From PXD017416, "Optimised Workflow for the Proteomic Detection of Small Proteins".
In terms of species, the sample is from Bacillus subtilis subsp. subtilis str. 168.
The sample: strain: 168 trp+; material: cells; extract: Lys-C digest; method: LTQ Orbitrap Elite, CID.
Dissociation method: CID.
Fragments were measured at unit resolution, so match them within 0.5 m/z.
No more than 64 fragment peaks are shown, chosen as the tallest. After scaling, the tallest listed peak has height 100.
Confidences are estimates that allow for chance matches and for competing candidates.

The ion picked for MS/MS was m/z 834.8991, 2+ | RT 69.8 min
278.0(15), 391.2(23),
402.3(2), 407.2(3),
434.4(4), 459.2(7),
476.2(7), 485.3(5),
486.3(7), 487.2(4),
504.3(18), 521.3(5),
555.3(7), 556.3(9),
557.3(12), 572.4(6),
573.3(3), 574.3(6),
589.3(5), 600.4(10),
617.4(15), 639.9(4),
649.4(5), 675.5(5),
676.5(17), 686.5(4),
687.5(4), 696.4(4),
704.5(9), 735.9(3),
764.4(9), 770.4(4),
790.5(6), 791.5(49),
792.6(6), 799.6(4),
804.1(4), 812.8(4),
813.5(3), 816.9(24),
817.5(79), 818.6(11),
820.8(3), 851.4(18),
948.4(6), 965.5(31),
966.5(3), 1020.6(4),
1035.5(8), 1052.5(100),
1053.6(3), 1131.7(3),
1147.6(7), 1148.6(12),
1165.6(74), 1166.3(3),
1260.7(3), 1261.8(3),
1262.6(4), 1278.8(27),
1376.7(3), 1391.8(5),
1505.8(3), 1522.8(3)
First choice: YNIILSNSDQNMEK
Estimated probability: 99%
Modified residues: none
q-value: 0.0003
Source protein: Catabolite control protein A (ccpA, P25144)
Measured neutral mass: 1667.784 Da
Marked peaks:
b2	278.0
b3	391.2
y3	407.2
b4-H2O	486.3
b4 or y4-NH3	504.3
y4	521.3
b5-NH3	600.4
b5	617.4
y11²⁺	639.9
y5	649.4
a6	676.5
b6-H2O	686.5
y12²⁺	696.4
b6	704.5
y6	764.4
a7	790.5
y7	851.4
y8-NH3	948.4
y8	965.5
y8+i	966.5
b9	1020.6
y9-NH3	1035.5
y9	1052.5
y9+i	1053.6
b10-NH3	1131.7
y10-H2O	1147.6
b10	1148.6
y10	1165.6
y11-H2O	1260.7
b11	1262.6
y11	1278.8
b12-NH3	1376.7
y12	1391.8
b13	1522.8